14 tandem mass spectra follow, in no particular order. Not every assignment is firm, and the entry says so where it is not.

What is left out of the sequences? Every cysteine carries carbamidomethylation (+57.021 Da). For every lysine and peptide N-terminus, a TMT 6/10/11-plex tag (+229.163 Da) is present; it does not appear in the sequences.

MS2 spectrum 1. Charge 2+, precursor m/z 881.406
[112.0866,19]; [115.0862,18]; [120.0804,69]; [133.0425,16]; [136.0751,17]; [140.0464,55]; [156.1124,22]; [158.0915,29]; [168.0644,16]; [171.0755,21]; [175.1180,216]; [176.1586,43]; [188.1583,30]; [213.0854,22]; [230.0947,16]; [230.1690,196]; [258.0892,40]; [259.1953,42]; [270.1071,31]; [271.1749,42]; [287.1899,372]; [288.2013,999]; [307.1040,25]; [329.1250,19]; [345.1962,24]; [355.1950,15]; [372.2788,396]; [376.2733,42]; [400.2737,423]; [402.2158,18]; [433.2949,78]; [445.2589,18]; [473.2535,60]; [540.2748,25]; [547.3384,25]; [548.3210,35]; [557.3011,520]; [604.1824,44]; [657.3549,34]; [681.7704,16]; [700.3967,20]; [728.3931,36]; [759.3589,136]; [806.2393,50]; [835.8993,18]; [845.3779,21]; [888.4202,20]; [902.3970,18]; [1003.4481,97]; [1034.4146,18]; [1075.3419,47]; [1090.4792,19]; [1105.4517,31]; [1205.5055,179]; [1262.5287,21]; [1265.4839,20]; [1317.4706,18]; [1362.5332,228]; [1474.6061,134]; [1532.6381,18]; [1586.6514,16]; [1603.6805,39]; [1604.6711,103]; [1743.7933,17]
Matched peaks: 112.0866 is imm R-NH3; 133.0425 is imm C(cam); 158.0915 is y1-NH3+; 175.1180 is y1+; 213.0854 is PD internal; 230.0947 is PC-CO internal; 230.1690 is intact tag; 258.0892 is PC internal; 259.1953 is a1+; 270.1071 is DGP internal; 271.1749 is y2-NH3+; 287.1899 is b1+; 288.2013 is y2+; 329.1250 is PCA internal; 372.2788 is a2+; 400.2737 is b2+; 540.2748 is y5-NH3+; 557.3011 is y5+; 604.1824 is PCACD internal; 657.3549 is b4+; 681.7704 is y12++; 700.3967 is a5+; 728.3931 is b5+; 759.3589 is y7+; 888.4202 is b6+; 1003.4481 is b7+; 1034.4146 is y9+; 1090.4792 is b8+; 1105.4517 is y10+; 1205.5055 is b9+; 1262.5287 is b10+; 1265.4839 is y11+; 1362.5332 is y12+; 1474.6061 is b12+
Proposed peptides:
- GIPCACDSDGPDIR | confident, 99%
Chemical formula: C68[13C]4H117N20[15N]O26S2
Order taken from the database: P11-D12

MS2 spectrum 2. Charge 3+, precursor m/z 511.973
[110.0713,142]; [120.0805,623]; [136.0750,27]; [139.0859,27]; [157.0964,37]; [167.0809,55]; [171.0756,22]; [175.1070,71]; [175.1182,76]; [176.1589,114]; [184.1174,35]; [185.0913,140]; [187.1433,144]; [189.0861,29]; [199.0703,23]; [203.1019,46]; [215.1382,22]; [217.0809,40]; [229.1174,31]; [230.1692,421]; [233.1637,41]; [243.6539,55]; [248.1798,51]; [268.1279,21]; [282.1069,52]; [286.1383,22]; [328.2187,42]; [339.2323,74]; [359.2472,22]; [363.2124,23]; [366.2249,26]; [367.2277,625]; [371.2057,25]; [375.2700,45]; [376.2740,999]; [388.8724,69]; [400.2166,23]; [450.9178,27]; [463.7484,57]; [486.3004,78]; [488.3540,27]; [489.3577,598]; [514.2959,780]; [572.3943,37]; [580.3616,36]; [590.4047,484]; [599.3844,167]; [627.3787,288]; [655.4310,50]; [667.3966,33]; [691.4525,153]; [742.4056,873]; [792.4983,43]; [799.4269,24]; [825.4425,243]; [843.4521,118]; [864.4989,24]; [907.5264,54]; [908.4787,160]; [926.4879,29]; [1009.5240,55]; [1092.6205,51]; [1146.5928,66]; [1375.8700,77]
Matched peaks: 110.0713 is imm H; 120.0805 is imm F; 175.1070 is TT-CO internal; 184.1174 is b1++; 185.0913 is TT-H2O internal; 187.1433 is TL-CO internal; 189.0861 is DT-CO internal; 199.0703 is DT-H2O internal; 203.1019 is TT internal; 215.1382 is TL internal; 217.0809 is DT internal; 229.1174 is LD internal; 230.1692 is intact tag; 339.2323 is a1+; 359.2472 is y1-NH3+; 367.2277 is b1+; 376.2740 is y1+; 463.7484 is b6-H2O++; 486.3004 is a2+; 489.3577 is y2+; 514.2959 is b2+; 572.3943 is y3-H2O+; 590.4047 is y3+; 599.3844 is a3+; 627.3787 is b3+; 691.4525 is y4+; 742.4056 is b4+; 792.4983 is y5+; 825.4425 is b5-H2O+; 843.4521 is b5+; 907.5264 is y6+; 926.4879 is b6-H2O+
Proposed peptides:
- HFLDTTTLK | confident, 99%
Chemical formula: C65[13C]8H118N14[15N]2O19
Order taken from the database: none

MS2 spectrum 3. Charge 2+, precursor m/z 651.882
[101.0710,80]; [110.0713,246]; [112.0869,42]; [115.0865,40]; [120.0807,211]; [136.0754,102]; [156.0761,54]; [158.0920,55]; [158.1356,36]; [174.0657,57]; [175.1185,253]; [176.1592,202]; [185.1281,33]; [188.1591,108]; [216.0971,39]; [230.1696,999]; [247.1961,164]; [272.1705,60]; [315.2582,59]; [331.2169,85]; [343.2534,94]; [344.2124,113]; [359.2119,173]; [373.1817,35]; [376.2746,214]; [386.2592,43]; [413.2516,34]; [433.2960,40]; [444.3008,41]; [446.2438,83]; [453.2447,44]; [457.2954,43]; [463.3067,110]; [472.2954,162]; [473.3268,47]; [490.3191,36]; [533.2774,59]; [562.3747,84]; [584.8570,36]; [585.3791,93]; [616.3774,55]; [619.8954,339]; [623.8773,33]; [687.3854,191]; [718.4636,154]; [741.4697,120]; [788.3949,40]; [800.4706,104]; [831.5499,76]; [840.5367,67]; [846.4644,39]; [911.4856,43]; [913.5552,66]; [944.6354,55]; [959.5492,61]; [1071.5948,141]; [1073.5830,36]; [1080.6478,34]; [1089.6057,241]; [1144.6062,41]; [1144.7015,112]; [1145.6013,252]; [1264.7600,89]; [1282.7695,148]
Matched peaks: 101.0710 is imm Q; 112.0869 is imm R-NH3; 158.0920 is y1-NH3+; 175.1185 is y1+; 230.1696 is intact tag; 344.2124 is b1+; 373.1817 is y3-NH3+; 457.2954 is b2+; 616.3774 is y5+; 687.3854 is b4+; 800.4706 is b5+; 846.4644 is y7+; 913.5552 is b6+; 959.5492 is y8+
Proposed peptides:
- NLTEILSQR | probable, 90%
Chemical formula: C53[13C]4H100N15[15N]O18
Order taken from the database: T3-E4, S7-Q8

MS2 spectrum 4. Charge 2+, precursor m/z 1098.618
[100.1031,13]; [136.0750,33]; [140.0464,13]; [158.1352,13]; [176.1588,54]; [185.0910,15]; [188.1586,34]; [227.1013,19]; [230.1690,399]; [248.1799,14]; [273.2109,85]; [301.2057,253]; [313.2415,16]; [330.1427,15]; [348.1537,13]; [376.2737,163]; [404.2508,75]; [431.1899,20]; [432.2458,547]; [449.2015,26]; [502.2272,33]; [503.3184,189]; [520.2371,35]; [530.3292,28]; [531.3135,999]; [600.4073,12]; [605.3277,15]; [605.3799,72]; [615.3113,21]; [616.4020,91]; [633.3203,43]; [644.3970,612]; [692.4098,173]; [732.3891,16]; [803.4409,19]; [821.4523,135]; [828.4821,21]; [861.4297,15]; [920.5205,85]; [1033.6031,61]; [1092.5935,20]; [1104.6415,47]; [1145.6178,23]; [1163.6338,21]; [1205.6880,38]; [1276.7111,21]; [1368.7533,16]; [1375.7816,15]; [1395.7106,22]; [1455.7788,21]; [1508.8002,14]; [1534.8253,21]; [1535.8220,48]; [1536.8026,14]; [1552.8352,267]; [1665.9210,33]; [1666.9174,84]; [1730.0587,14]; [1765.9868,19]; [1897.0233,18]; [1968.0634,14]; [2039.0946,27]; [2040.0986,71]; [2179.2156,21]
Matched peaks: 136.0750 is imm Y; 185.0910 is PS internal; 230.1690 is intact tag; 273.2109 is a1+; 301.2057 is b1+; 330.1427 is PSY-H2O internal; 348.1537 is PSY internal; 376.2737 is y1+; 404.2508 is a2+; 432.2458 is b2+; 449.2015 is PSYT internal; 503.3184 is a3+; 520.2371 is PSYTA internal; 531.3135 is b3+; 605.3799 is y3+; 616.4020 is a4+; 633.3203 is PSYTAL internal; 644.3970 is b4+; 692.4098 is y4+; 803.4409 is y5-H2O+; 821.4523 is y5+; 828.4821 is b6+; 920.5205 is y6+; 1033.6031 is y7+; 1092.5935 is b8+; 1104.6415 is y8+; 1145.6178 is b9-H2O+; 1163.6338 is b9+; 1205.6880 is y9+; 1276.7111 is b10+; 1368.7533 is y10+; 1375.7816 is b11+; 1455.7788 is y11+; 1534.8253 is y12-H2O+; 1552.8352 is y12+; 1665.9210 is y13+
Proposed peptides:
- AMVIPSYTALVESTQK | confident, 99%
Chemical formula: C93[13C]8H168N20[15N]2O29S
Order taken from the database: T14-Q15

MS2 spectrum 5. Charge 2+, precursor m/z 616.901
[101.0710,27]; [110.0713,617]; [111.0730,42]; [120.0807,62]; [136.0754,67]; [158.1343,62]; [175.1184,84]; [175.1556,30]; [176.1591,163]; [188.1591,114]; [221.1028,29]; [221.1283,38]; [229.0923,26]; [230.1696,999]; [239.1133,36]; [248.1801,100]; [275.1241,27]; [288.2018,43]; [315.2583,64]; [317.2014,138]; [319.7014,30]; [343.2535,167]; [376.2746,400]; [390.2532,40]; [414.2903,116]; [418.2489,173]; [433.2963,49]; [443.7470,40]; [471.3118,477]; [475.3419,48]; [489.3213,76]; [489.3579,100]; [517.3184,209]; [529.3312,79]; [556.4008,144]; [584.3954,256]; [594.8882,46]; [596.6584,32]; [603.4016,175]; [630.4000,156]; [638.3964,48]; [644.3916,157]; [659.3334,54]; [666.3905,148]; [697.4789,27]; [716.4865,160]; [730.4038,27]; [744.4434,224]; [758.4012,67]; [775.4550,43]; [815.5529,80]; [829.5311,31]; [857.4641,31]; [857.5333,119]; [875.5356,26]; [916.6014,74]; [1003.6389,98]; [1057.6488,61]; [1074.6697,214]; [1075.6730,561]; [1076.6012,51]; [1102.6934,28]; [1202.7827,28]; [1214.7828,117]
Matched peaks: 230.1696 is intact tag; 317.2014 is b1+; 376.2746 is y1+; 390.2532 is a2+; 418.2489 is b2+; 489.3213 is a3+; 489.3579 is y2+; 517.3184 is b3+; 603.4016 is y3+; 630.4000 is b4+; 716.4865 is y4+; 744.4434 is b5+; 815.5529 is y5+; 829.5311 is a6+; 857.5333 is b6+; 916.6014 is y6+
Proposed peptides:
- STVLNIK | confident, 99%
Chemical formula: C50[13C]8H103N11[15N]2O15
Order taken from the database: none

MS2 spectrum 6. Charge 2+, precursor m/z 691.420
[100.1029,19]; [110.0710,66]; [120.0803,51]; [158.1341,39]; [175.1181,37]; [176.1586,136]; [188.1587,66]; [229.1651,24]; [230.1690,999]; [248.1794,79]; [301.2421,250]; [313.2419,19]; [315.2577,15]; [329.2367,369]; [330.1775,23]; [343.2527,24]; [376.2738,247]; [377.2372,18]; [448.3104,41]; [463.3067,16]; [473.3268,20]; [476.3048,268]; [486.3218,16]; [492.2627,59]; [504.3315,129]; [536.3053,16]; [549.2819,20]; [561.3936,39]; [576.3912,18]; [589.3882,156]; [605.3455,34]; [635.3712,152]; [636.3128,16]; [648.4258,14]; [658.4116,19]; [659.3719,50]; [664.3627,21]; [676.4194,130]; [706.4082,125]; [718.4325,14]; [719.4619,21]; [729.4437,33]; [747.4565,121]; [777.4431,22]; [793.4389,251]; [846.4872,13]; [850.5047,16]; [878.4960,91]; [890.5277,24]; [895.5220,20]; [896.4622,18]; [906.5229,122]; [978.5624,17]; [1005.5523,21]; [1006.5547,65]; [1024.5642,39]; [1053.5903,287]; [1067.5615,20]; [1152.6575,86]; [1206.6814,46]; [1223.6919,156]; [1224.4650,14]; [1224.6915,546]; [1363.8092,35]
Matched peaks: 120.0803 is imm F; 230.1690 is intact tag; 301.2421 is a1+; 329.2367 is b1+; 376.2738 is y1+; 448.3104 is a2+; 476.3048 is b2+; 486.3218 is y2-H2O+; 504.3315 is y2+; 561.3936 is a3+; 589.3882 is b3+; 635.3712 is y3+; 648.4258 is a4+; 658.4116 is b4-H2O+; 676.4194 is b4+; 706.4082 is y4+; 719.4619 is a5+; 729.4437 is b5-H2O+; 747.4565 is b5+; 793.4389 is y5+; 850.5047 is a6+; 878.4960 is b6+; 906.5229 is y6+; 978.5624 is a7+; 1006.5547 is b7+; 1053.5903 is y7+
Proposed peptides:
- VFLSAMQK | confident, 99%
Chemical formula: C58[13C]8H110N12[15N]2O15S
Order taken from the database: none

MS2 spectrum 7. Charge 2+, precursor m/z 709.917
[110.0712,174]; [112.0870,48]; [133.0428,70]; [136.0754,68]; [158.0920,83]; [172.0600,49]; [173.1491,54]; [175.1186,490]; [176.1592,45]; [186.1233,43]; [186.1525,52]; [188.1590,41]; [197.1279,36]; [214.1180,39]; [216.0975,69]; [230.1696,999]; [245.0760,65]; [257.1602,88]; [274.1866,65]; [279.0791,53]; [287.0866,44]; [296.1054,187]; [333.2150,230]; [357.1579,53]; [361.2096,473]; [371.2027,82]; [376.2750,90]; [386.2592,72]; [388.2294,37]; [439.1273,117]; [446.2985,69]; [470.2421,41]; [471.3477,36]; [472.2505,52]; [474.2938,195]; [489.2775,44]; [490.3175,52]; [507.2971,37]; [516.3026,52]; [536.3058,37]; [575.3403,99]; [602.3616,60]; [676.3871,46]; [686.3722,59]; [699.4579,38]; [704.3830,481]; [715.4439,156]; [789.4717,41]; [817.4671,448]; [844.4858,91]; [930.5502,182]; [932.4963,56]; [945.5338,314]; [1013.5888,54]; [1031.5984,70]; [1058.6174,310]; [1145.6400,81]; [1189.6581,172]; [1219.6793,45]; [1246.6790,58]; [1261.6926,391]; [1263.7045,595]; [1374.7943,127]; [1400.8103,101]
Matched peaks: 112.0870 is imm R-NH3; 158.0920 is y1-NH3+; 175.1186 is y1+; 186.1233 is NV-CO internal; 214.1180 is NV internal; 216.0975 is TN internal; 230.1696 is intact tag; 257.1602 is y2-NH3+; 274.1866 is y2+; 333.2150 is a1+; 361.2096 is b1+; 371.2027 is y3-NH3+; 388.2294 is y3+; 446.2985 is a2+; 472.2505 is y4-NH3+; 474.2938 is b2+; 489.2775 is y4+; 575.3403 is b3+; 602.3616 is y5+; 676.3871 is a4+; 686.3722 is b4-H2O+; 704.3830 is b4+; 715.4439 is y6+; 789.4717 is a5+; 817.4671 is b5+; 844.4858 is y7+; 930.5502 is b6+; 945.5338 is y8+; 1013.5888 is b7-H2O+; 1031.5984 is b7+; 1058.6174 is y9+; 1145.6400 is b8+
Proposed peptides:
- MITEIITNVR | confident, 99%
Chemical formula: C59[13C]4H112N15[15N]O18S
Order taken from the database: none

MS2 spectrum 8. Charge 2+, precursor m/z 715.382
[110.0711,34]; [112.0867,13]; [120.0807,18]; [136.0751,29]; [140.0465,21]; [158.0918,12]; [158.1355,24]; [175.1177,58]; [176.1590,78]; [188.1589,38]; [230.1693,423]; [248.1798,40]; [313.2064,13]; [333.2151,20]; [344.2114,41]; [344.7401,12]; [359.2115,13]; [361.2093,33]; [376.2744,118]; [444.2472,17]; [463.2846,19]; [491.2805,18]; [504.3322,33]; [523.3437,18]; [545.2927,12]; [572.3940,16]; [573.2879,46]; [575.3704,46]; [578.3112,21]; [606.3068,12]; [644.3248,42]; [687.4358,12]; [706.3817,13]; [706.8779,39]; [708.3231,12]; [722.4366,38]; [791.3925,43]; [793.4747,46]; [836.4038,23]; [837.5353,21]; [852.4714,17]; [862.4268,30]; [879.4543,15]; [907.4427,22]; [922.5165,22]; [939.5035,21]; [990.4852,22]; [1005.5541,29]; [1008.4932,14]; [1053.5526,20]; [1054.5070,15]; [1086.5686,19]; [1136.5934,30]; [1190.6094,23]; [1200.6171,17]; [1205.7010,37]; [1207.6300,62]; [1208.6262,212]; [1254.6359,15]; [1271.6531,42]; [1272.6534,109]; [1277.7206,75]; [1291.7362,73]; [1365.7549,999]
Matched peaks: 120.0807 is imm F; 230.1693 is intact tag; 376.2744 is y1+; 444.2472 is b2-CH4SO+; 504.3322 is y2+; 573.2879 is b3-CH4SO+; 575.3704 is y3+; 644.3248 is b4-CH4SO+; 706.3817 is precursor-H2O++; 708.3231 is b4+; 722.4366 is y4+; 791.3925 is b5-CH4SO+; 793.4747 is y5+; 862.4268 is b6-CH4SO+; 922.5165 is y6+; 990.4852 is b7-CH4SO+; 1053.5526 is y7+
Proposed peptides:
- M(ox)MEAFAQK | possible, 45%
- MM(ox)EAFAQK | possible, 40%
Localization is not certain.

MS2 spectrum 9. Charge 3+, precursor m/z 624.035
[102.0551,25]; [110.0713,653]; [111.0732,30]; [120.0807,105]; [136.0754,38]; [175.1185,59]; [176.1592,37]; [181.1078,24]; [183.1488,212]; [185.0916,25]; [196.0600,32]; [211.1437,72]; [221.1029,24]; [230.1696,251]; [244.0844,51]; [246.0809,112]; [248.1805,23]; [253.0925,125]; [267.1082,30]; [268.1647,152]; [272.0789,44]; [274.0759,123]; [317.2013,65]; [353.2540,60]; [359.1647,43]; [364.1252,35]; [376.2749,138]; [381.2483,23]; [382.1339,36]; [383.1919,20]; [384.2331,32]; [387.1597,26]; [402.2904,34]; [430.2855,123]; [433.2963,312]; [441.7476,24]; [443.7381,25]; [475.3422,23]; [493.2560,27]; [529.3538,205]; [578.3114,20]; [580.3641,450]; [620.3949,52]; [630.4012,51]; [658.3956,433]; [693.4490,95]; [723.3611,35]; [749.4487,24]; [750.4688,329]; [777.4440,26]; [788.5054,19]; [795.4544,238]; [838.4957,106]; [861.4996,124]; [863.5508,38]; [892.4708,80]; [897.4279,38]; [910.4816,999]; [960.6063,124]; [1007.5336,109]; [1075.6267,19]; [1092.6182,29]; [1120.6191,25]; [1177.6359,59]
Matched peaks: 102.0551 is imm E; 110.0713 is imm H; 111.0732 is imm H 13C; 120.0807 is imm F; 183.1488 is PL-CO internal; 211.1437 is PL internal; 230.1696 is intact tag; 253.0925 is HD internal; 267.1082 is EH internal; 268.1647 is PLG internal; 317.2013 is b1+; 364.1252 is EHD-H2O internal; 376.2749 is y1+; 381.2483 is PLGI internal; 382.1339 is EHD internal; 383.1919 is DPLG internal; 402.2904 is a2+; 430.2855 is b2+; 433.2963 is y2+; 529.3538 is b3+; 580.3641 is y3+; 630.4012 is a4+; 658.3956 is b4+; 693.4490 is y4+; 750.4688 is y5+; 777.4440 is y12++; 795.4544 is b5+; 863.5508 is y6+; 892.4708 is b6-H2O+; 910.4816 is b6+; 960.6063 is y7+; 1007.5336 is b7+; 1075.6267 is y8+; 1092.6182 is a8+; 1120.6191 is b8+; 1177.6359 is b9+
Proposed peptides:
- SIVEHDPLGIFGK | confident, 99%
Chemical formula: C81[13C]8H142N18[15N]2O23
Order taken from the database: none

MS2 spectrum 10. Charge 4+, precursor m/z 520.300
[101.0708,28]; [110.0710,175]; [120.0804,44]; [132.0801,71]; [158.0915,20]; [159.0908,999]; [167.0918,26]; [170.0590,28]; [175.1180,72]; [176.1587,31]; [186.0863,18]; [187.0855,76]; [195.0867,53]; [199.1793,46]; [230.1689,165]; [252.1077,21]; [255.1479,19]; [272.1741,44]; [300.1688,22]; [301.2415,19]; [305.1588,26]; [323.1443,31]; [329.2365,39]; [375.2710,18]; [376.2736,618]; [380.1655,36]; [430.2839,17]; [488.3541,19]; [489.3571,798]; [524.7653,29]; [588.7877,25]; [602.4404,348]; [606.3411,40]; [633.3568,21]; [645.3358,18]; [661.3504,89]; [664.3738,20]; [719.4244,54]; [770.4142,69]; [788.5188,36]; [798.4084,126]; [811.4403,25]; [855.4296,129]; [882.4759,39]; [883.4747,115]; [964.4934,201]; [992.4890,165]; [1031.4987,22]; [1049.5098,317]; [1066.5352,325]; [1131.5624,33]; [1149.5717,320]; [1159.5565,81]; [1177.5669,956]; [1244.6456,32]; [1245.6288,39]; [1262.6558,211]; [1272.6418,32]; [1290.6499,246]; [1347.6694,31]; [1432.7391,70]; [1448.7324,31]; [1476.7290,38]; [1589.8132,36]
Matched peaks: 101.0708 is imm Q; 110.0710 is imm H; 158.0915 is GQ-CO internal; 159.0908 is imm W; 167.0918 is HG-CO internal; 186.0863 is GQ internal; 195.0867 is HG internal; 230.1689 is intact tag; 252.1077 is GHG internal; 272.1741 is IW-CO internal; 300.1688 is IW internal; 301.2415 is a1+; 323.1443 is HGQ internal; 329.2365 is b1+; 376.2736 is y1+; 380.1655 is GHGQ internal; 430.2839 is b2+; 489.3571 is y2+; 602.4404 is y3+; 633.3568 is a4+; 661.3504 is b4+; 770.4142 is a5+; 788.5188 is y4+; 798.4084 is b5+; 855.4296 is b6+; 964.4934 is a7+; 992.4890 is b7+; 1031.4987 is b8-H2O+; 1049.5098 is b8+; 1149.5717 is a9+; 1159.5565 is b9-H2O+; 1177.5669 is b9+; 1262.6558 is a10+; 1272.6418 is b10-H2O+; 1290.6499 is b10+; 1448.7324 is a11+; 1476.7290 is b11+; 1589.8132 is b12+
Proposed peptides:
- VTCAHGHGQIWLIK | confident, 99%
Chemical formula: C89[13C]8H154N24[15N]2O22S
Order taken from the database: C3-A4

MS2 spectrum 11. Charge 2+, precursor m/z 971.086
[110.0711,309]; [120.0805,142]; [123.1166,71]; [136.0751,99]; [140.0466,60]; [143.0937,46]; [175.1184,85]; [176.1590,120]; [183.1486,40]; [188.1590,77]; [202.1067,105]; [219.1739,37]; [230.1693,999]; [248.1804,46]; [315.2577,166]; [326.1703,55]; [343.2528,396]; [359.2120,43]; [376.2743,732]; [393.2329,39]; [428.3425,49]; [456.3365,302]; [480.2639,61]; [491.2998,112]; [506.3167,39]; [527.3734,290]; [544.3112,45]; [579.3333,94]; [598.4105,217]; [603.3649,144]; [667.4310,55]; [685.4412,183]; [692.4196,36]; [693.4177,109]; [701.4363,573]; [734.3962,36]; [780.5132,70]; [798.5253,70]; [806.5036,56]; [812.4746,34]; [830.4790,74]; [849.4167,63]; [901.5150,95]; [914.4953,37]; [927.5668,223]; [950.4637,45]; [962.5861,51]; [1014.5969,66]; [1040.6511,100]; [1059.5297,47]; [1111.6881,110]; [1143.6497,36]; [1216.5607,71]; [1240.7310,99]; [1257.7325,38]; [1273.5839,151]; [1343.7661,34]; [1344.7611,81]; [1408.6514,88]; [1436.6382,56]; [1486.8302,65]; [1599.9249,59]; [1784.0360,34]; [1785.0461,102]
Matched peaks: 230.1693 is intact tag; 315.2577 is a1+; 326.1703 is PLD internal; 343.2528 is b1+; 376.2743 is y1+; 428.3425 is a2+; 456.3365 is b2+; 491.2998 is y2+; 527.3734 is b3+; 598.4105 is b4+; 667.4310 is b5-H2O+; 685.4412 is b5+; 701.4363 is y4+; 780.5132 is b6-H2O+; 798.5253 is b6+; 812.4746 is y5-H2O+; 830.4790 is y5+; 901.5150 is y6+; 927.5668 is b7+; 1014.5969 is y7+; 1040.6511 is b8+; 1111.6881 is b9+; 1143.6497 is y8+; 1240.7310 is b10+; 1343.7661 is y10+
Proposed peptides:
- LLAASLELAEPLDK | confident, 99%
Chemical formula: C83[13C]8H155N17[15N]2O26
Order taken from the database: P11-L12

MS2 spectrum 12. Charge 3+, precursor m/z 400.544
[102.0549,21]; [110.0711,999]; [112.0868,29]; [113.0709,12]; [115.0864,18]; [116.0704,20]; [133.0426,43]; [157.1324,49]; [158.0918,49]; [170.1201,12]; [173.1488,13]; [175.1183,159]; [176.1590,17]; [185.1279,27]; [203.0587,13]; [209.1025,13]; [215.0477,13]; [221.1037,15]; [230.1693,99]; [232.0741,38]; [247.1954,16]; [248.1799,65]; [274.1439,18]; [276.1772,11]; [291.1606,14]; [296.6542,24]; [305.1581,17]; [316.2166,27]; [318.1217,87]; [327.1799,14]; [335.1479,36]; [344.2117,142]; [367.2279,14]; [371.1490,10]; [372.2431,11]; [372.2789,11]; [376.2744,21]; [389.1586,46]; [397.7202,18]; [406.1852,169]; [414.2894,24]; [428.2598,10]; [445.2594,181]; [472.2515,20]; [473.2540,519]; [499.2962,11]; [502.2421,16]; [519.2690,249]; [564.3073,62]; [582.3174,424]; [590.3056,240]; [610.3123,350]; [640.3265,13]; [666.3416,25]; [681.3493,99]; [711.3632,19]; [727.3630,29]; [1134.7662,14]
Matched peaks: 102.0549 is imm E; 110.0711 is imm H; 112.0868 is imm R-NH3; 133.0426 is imm C(cam); 157.1324 is AL-CO internal; 158.0918 is y1-NH3+; 175.1183 is y1+; 185.1279 is AL internal; 209.1025 is HA internal; 230.1693 is intact tag; 232.0741 is AC internal; 296.6542 is b3-H2O++; 316.2166 is a1+; 318.1217 is y2-NH3+; 335.1479 is y2+; 344.2117 is b1+; 389.1586 is y3-NH3+; 397.7202 is b5++; 406.1852 is y3+; 445.2594 is a2+; 473.2540 is b2+; 502.2421 is y4-NH3+; 519.2690 is y4+; 582.3174 is a3+; 590.3056 is y5+; 610.3123 is b3+; 681.3493 is b4+; 727.3630 is y6+
Proposed peptides:
- NEHALACR | confident, 99%
Chemical formula: C46[13C]4H83N16[15N]O15S
Order taken from the database: none

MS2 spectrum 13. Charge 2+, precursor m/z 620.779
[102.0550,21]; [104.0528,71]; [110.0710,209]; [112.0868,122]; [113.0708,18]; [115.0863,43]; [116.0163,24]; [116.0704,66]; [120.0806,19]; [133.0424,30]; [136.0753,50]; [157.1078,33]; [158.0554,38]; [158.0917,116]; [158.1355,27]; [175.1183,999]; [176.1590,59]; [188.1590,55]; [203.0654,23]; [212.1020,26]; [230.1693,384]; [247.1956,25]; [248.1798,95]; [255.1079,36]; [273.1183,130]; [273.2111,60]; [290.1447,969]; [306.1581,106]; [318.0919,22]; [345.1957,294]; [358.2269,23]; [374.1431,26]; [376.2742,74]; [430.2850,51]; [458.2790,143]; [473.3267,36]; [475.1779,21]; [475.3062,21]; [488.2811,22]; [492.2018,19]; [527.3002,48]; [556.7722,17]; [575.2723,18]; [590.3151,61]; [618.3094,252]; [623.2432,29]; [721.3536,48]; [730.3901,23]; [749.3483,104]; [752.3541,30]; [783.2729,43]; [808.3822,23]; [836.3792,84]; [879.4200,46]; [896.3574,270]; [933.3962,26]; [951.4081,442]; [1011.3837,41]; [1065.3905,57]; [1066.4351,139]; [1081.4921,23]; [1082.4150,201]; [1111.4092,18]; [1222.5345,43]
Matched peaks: 104.0528 is imm M; 112.0868 is imm R-NH3; 133.0424 is imm C(cam); 157.1078 is y1-H2O+; 158.0917 is y1-NH3+; 175.1183 is y1+; 203.0654 is SD internal; 230.1693 is intact tag; 273.1183 is y2-NH3+; 290.1447 is y2+; 318.0919 is SDD internal; 345.1957 is b1+; 430.2850 is a2+; 458.2790 is b2+; 475.1779 is y4-NH3+; 492.2018 is y4+; 590.3151 is a3+; 618.3094 is b3+; 623.2432 is y5+; 721.3536 is a4+; 749.3483 is b4+; 783.2729 is y6+; 808.3822 is a5+; 836.3792 is b5+; 896.3574 is y7+; 933.3962 is b6-H2O+; 951.4081 is b6+; 1066.4351 is b7+
Proposed peptides:
- DLCMSDDR | confident, 99%
Chemical formula: C45[13C]4H82N13[15N]O19S2
Order taken from the database: none

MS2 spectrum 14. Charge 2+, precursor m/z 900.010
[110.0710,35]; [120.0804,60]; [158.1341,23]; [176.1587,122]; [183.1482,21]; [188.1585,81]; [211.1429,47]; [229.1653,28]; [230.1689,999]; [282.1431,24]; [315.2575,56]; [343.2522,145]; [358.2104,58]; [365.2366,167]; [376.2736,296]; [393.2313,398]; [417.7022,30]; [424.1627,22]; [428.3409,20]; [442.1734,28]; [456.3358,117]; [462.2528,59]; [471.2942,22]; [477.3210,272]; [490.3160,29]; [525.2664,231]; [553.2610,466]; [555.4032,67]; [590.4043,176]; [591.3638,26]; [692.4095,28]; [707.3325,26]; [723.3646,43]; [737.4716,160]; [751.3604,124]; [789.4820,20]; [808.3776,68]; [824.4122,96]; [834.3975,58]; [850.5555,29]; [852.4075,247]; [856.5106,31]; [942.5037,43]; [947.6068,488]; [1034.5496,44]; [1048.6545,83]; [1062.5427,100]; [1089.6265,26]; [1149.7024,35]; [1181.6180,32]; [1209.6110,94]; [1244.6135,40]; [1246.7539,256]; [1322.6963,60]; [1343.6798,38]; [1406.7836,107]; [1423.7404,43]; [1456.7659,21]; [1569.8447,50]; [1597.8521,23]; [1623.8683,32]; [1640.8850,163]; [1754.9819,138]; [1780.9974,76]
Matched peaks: 120.0804 is imm F; 183.1482 is PL-CO internal; 211.1429 is PL internal; 230.1689 is intact tag; 358.2104 is PLF internal; 365.2366 is a1+; 376.2736 is y1+; 393.2313 is b1+; 471.2942 is PLFL internal; 477.3210 is y2+; 525.2664 is a2+; 553.2610 is b2+; 590.4043 is y3+; 723.3646 is a4+; 737.4716 is y4+; 751.3604 is b4+; 824.4122 is a5+; 834.3975 is b5-H2O+; 850.5555 is y5+; 852.4075 is b5+; 947.6068 is y6+; 1034.5496 is a7+; 1048.6545 is y7+; 1062.5427 is b7+; 1149.7024 is y8+; 1181.6180 is a8+; 1209.6110 is b8+; 1246.7539 is y9+; 1322.6963 is b9+; 1406.7836 is y10+; 1423.7404 is b10+
Proposed peptides:
- YCPTTPLFLTK | confident, 99%
Chemical formula: C79[13C]8H137N15[15N]2O21S
Order taken from the database: none

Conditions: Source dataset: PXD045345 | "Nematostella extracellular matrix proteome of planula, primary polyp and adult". Organism(s): Nematostella vectensis. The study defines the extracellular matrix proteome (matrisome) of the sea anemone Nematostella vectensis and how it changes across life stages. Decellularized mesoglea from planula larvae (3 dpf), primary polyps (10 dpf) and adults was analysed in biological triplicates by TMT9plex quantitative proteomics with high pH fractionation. Digestion: trypsin. Measured on Q Exactive.